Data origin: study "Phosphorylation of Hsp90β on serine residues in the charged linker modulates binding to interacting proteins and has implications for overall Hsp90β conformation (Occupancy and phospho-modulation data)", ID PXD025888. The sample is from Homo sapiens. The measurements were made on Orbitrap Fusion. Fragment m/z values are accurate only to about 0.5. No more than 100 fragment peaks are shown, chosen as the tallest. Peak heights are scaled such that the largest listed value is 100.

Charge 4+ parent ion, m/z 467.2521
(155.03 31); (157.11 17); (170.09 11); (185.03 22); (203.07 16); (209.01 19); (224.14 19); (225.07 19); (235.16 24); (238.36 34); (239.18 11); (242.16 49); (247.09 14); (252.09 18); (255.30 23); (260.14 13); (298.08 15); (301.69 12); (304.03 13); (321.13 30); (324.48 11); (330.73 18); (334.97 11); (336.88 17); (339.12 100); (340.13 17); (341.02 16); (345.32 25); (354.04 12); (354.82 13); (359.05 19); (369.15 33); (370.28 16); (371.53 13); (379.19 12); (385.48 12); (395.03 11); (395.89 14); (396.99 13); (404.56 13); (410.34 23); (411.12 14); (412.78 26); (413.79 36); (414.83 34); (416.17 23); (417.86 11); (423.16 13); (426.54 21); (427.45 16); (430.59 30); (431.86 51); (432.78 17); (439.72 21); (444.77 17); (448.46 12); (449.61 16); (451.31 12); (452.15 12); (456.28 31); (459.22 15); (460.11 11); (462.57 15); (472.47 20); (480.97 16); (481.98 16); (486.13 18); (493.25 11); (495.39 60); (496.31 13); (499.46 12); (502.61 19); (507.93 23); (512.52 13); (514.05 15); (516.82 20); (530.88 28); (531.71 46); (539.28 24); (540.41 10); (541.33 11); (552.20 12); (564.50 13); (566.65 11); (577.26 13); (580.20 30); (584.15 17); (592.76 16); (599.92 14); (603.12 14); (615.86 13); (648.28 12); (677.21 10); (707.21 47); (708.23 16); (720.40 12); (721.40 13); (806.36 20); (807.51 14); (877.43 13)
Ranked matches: {"K(+8.01)K(+8.01)HEEAIHAVAC(+57.02)HPSK(+8.01)": "99%"}
Modified residues: a heavy SILAC label on K1, a heavy SILAC label on K2, carbamidomethylation on C12 and a heavy SILAC label on K16; Explained intensity: 25%; Bond coverage: 12 of 15; From protein: Striatin-4 (STRN4, Q9NRL3); Taxon: Homo sapiens; Precursor neutral mass: 1864.979 Da; Residues whose order the peaks leave open: K1-H3, C12-H13
What each peak is: 339.12 [y3]; 495.39 [b8²⁺]; 242.16 [y2]; 707.21 [y6]; 155.03 [y1]; 530.88 [b9²⁺]; 539.28 [b4]; 507.93 [y9²⁺]; 410.34 [b3]; 806.36 [y7]; 708.23 [y6+i]; 599.92 [y11²⁺]; 615.86 [b11²⁺]; 564.50 [y10²⁺]; 877.43 [y8]; 540.41 [b4+i]